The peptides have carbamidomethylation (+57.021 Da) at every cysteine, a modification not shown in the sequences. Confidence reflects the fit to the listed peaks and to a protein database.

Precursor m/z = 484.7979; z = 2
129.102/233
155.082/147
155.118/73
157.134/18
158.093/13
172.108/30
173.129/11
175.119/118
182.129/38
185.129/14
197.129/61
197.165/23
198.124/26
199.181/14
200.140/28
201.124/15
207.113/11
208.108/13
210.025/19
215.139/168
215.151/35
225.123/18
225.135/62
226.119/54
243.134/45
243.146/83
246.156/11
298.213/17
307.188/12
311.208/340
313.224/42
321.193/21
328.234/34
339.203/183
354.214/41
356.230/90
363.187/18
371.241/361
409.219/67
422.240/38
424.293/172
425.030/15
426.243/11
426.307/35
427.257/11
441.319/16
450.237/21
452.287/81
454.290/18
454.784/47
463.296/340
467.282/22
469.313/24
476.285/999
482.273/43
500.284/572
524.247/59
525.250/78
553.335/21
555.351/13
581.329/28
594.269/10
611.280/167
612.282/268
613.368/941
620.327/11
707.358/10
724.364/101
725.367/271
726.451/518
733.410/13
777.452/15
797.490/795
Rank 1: (+43.01)-KALIEPVR 90%
Elemental formula: C43H77N13O12
Monoisotopic mass: 967.5815 Da
Error: -0.2 ppm
Cleavages seen: 6 of 7
Species: Dehalococcoides mccartyi
Precursor neutral mass: 967.581 Da
Order not fixed by the main ion series: P6-V7
Annotation: 157.134: int. AL-CO, 158.093: y1-NH3, 172.108: b1, 175.119: y1, 185.129: int. AL, 197.129: int. PV, 215.139: int. IE-CO, 215.151: a2, 225.123: int. IE-H2O, 225.135: b2-H2O, 226.119: b2-NH3, 243.134: int. IE, 243.146: b2, 298.213: int. ALI, 307.188: y5++, 328.234: a3, 339.203: b3-NH3, 354.214: y3-NH3, 356.230: b3, 371.241: y3, 427.257: int. ALIE, 441.319: a4, 452.287: b4-NH3, 469.313: b4, 476.285: p-NH3++, 482.273: y4-H2O, 500.284: y4, 581.329: b5-NH3, 613.368: y5, 726.451: y6, 777.452: b7-NH3, 797.490: y7

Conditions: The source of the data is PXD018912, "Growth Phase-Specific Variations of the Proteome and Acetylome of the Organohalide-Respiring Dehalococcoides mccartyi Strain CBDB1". Sampled organism(s): Dehalococcoides mccartyi CBDB1. Proteins were subjected to digestion with trypsin.